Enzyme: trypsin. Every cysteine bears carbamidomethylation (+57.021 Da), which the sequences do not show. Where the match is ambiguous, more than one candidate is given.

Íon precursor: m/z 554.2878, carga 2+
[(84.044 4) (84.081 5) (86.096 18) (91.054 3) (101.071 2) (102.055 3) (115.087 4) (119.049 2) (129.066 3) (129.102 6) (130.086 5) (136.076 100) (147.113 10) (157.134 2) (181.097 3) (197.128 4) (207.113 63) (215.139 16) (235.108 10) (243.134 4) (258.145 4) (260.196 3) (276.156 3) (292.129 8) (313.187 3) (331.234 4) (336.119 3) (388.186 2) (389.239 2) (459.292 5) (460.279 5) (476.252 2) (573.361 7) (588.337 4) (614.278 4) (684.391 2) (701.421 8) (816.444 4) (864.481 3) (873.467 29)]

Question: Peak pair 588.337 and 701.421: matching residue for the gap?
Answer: Spacing 113.084 -> leucine or isoleucine (L/I), residue mass 113.084.

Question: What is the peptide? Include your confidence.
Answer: AYGDLEQALK (prob. 0.99)

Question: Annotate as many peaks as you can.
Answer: [(84.044, "imm E-H2O"), (84.081, "imm K-NH3"), (86.096, "imm L/I"), (101.071, "imm Q"), (102.055, "imm E"), (129.102, "y1-H2O+"), (130.086, "y1-NH3+"), (136.076, "imm Y"), (147.113, "y1+"), (207.113, "a2+"), (215.139, "internal LE-CO"), (235.108, "b2+"), (243.134, "internal LE"), (260.196, "y2+"), (292.129, "b3+"), (313.187, "internal QAL"), (331.234, "y3+"), (336.119, "internal YGD"), (459.292, "y4+"), (588.337, "y5+"), (684.391, "y6-NH3+"), (701.421, "y6+"), (816.444, "y7+"), (873.467, "y8+")]